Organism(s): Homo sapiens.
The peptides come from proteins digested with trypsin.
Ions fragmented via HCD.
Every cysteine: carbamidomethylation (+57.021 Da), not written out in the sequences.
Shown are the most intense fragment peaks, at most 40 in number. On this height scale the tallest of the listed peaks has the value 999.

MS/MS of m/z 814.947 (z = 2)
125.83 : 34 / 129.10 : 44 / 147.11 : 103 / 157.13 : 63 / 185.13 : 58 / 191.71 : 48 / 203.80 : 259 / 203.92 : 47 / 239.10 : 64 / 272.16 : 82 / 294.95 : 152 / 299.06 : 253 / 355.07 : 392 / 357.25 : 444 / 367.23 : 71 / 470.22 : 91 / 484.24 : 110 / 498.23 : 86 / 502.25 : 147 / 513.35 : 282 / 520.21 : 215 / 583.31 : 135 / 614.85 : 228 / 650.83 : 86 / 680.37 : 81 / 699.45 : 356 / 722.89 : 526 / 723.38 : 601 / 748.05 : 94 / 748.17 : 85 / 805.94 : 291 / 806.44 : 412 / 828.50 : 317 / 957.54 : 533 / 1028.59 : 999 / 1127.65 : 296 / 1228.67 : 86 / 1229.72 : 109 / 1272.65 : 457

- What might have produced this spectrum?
  1) ALSETVAEQ(+0.98)SVRPLK - 99%

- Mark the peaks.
  129.10	y(1)-H2O
147.11	y(1)
157.13	a(2)
185.13	b(2)
272.16	b(3)
357.25	y(3)
484.24	b(5)-H2O
502.25	b(5)
513.35	y(4)
583.31	b(6)-H2O
614.85	y(11)^2
699.45	y(6)
722.89	y(13)^2
805.94	parent-H2O^2
806.44	parent-NH3^2
828.50	y(7)
957.54	y(8)
1028.59	y(9)
1127.65	y(10)
1272.65	b(12)

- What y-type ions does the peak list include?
  y1, y3, y4, y6, y7, y8, y9, y10, y11 and y13.

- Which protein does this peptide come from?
  Volume-regulated anion channel subunit LRRC8B (LRRC8B, Q6P9F7), residues 168 to 182.